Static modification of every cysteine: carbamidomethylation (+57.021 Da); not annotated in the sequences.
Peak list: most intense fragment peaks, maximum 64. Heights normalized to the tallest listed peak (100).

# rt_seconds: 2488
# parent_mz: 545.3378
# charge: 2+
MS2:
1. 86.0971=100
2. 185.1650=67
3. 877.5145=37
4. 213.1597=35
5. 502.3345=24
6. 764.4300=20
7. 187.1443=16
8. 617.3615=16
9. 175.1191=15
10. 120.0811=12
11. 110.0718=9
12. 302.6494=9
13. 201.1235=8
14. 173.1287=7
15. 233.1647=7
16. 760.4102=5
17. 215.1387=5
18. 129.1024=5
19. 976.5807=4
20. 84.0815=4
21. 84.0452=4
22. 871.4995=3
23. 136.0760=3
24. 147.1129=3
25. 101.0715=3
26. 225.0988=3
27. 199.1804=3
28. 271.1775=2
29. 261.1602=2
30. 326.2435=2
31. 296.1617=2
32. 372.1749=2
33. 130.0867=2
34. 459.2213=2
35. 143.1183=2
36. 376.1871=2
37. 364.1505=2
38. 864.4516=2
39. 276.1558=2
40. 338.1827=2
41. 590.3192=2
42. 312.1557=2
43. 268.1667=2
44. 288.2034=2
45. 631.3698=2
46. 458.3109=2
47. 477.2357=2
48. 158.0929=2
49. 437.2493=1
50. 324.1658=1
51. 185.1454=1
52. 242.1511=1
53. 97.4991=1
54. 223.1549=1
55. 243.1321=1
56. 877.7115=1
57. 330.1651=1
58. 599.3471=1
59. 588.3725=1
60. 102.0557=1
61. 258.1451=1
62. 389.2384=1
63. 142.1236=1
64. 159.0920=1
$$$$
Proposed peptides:
  IVLFDTLIR [very high]
Mods: none | Calculated monoisotopic mass: 1088.6594 Da | Error: +1.5 ppm | Explained intensity: 78% | Bonds covered: 7 of 8 | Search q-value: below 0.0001 | Protein's organism: Echinococcus multilocularis | Observed mass: 1088.661 Da | Stretches of unproven order: T6-L7
Fragment annotation:
ion	m/z
y1	175.1191
y2	288.2034
y4	502.3345
y5	617.3615
y6	764.4300
y7	877.5145
y8	976.5807
b2	213.1597
b3	326.2435
y1-NH3	158.0929
y2-NH3	271.1775
y5-H2O	599.3471
a2	185.1650
int. TL-CO	187.1443
int. TL	215.1387
int. LF-CO	233.1647
int. LF	261.1602
int. DTL-H2O	312.1557
int. DTL	330.1651
int. FDT	364.1505
int. LFD	376.1871
int. LFDT	477.2357
immonium L/I	86.0971
immonium F	120.0811

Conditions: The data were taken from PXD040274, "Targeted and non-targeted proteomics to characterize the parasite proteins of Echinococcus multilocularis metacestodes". This sample is of Echinococcus multilocularis origin. The protease used was trypsin. Fragmentation: HCD.